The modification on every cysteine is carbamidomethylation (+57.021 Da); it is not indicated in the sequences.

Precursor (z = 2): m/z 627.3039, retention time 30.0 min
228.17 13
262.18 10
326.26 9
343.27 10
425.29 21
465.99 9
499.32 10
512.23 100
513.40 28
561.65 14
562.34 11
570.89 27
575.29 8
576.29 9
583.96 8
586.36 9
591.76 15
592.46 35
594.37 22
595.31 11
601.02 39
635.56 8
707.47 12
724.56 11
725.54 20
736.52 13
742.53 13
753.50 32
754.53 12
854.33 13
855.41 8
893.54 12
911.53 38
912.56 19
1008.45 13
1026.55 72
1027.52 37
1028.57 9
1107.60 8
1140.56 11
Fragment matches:
| m/z | ion |
|---|---|
| 262.18 | y2 +DK |
| 425.29 | y3 +Y |
| 512.23 | y4 +S |
| 753.50 | y6 +QI |
| 911.53 | y8 +GT |
| 1026.55 | y9 +D |
| 1140.56 | y10 +N |
| 570.89 | y10++ |
| 228.17 | b2 +LN |
| 343.27 | b3 +D |
| 742.53 | b7 |
| 1107.60 | b10 +SYD |
| 893.54 | y8-H2O |
| 326.26 | b3-NH3 |
| 513.40 | y4 isotope |
| 754.53 | y6 isotope |
| 912.56 | y8 isotope |
| 1027.52 | y9 isotope |
Peptide: LNDGTQISYDK, 0.99
Monoisotopic mass: 1252.5935 Da | Precursor mass error: -0.2 ppm | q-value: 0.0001 | Observed mass: 1252.593 Da | Order not fixed by the main ion series: G4-T5, Q6-I7

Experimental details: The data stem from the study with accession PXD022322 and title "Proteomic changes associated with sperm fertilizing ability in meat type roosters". The sample was prepared from Gallus gallus. Sample conditions: material: spermatozoa. For digestion, trypsin was used. Source instrument: LTQ Orbitrap Velos. Fragment m/z values are accurate only to about 0.5.